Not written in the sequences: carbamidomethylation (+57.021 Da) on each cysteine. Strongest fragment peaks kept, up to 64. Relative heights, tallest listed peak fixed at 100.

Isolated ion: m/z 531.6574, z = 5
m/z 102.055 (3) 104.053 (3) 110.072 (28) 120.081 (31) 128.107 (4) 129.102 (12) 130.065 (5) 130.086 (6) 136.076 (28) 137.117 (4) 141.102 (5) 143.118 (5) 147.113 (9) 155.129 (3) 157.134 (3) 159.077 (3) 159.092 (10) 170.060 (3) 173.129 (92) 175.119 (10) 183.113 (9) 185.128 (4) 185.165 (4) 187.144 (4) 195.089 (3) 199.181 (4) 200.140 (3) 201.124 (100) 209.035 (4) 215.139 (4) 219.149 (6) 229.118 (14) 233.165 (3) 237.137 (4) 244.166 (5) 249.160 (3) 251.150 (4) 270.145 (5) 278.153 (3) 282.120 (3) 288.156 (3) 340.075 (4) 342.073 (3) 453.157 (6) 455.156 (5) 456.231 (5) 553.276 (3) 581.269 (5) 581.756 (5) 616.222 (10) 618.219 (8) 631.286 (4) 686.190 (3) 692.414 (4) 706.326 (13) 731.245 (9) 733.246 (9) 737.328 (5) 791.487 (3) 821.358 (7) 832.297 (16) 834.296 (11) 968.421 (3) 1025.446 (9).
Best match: SLSLSLADSGHLPDVHGFN(deam)SYGSHR (0.90)
PTMs: deamidation on N19
Precursor error: -0.6 ppm
Cleavages seen: 11 of 24
Neutral mass: 2653.251 Da
Order not fixed by the main ion series: S1-L2, L4-L12, P13-D14, S20-Y21, G22-H24
Assigned peaks:
* 175.119 = y(1)+
* 456.231 = y(4)+
* 706.326 = y(6)+
* 821.358 = y(7)+
* 968.421 = y(8)+
* 1025.446 = y(9)+
* 581.756 = y(10)++
* 631.286 = y(11)++
* 737.328 = y(13)++
* 201.124 = b(2)+
* 288.156 = b(3)+
* 183.113 = b(2)-H2O+
* 270.145 = b(3)-H2O+
* 173.129 = a(2)+
* 157.134 = int LA-CO
* 185.128 = int LA
* 195.089 = int GH
* 237.137 = int VH
* 251.150 = int HL
* 282.120 = int SGH
* 110.072 = Imm-H
* 120.081 = Imm-F
* 136.076 = Imm-Y

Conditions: Sample origin: Homo sapiens. Experimental condition: material: breast tumour tissue (FFPE) spiked with super-SILAC mix. Peptides were produced with trypsin as the protease. Fragment ions were generated by HCD.